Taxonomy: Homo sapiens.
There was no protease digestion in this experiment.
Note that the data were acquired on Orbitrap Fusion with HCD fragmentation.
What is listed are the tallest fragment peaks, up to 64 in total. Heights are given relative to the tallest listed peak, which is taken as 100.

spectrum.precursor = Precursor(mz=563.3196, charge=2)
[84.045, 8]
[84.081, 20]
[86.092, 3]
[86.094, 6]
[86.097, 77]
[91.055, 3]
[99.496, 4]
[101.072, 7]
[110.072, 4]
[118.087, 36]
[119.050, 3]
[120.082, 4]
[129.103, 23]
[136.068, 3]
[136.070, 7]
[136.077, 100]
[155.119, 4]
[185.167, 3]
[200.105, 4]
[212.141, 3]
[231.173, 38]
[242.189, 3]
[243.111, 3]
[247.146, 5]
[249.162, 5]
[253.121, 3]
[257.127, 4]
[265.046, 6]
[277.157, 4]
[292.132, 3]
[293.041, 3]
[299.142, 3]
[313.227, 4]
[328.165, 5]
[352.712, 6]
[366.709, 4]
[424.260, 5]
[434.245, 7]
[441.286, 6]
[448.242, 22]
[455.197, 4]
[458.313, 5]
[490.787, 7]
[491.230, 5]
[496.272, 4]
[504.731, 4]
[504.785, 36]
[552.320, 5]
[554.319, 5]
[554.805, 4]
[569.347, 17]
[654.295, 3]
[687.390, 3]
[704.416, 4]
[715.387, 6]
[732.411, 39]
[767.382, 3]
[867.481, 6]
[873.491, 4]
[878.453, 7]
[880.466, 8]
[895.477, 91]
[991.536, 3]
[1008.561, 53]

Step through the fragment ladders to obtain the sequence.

The neutral mass calculated from the precursor m/z 563.3196 and charge 2+ is 1124.625 Da.

b ladder, starting at 1.007 for a proton, read from the N-terminus:
b2 242.189: +241.182 = a gap (could be K + L/I, in either order)
b3 313.227: +71.038 = A
b4 441.286: +128.059 = Q
b5 569.347: +128.061 = Q
b6 732.411: +163.064 = Y
b7 895.477: +163.066 = Y
b8 1008.561: +113.084 = L/I
Taking water and the last b ion from MH+ leaves 99.06 = V

Together the steps give [241.182 Da]AQQYYLV, with each open stretch written as its mass. L stands for leucine or isoleucine, which have the same mass.

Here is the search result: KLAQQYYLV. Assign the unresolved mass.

241.182: KL, 241.179 by calculation
Its calculated mass is 1124.623 Da, and the precursor gives 1124.625.

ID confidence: 99%
Fragment matches: 118.087 is y(1) | 231.173 is y(2) | 242.189 is b(2) | 313.227 is b(3) | 441.286 is b(4) | 569.347 is b(5) | 732.411 is b(6) | 366.709 is b(6) 2+ | 895.477 is b(7) | 448.242 is b(7) 2+ | 1008.561 is b(8) | 504.785 is b(8) 2+ | 424.260 is b(4)-NH3 | 212.141 is b(4)-H2O 2+ | 552.320 is b(5)-NH3 | 715.387 is b(6)-NH3 | 878.453 is b(7)-NH3 | 991.536 is b(8)-NH3 | 496.272 is b(8)-NH3 2+ | 704.416 is a(6) | 867.481 is a(7) | 554.319 is prec-H2O 2+ | 200.105 is internal AQ | 249.162 is internal YL-CO | 257.127 is internal QQ | 277.157 is internal YL | 292.132 is internal QY | 328.165 is internal AQQ | 455.197 is internal QYY | 491.230 is internal AQQY | 84.045 is imm Q-NH3 | 84.081 is imm K-NH3 | 86.097 is imm L/I | 101.072 is imm Q | 136.077 is imm Y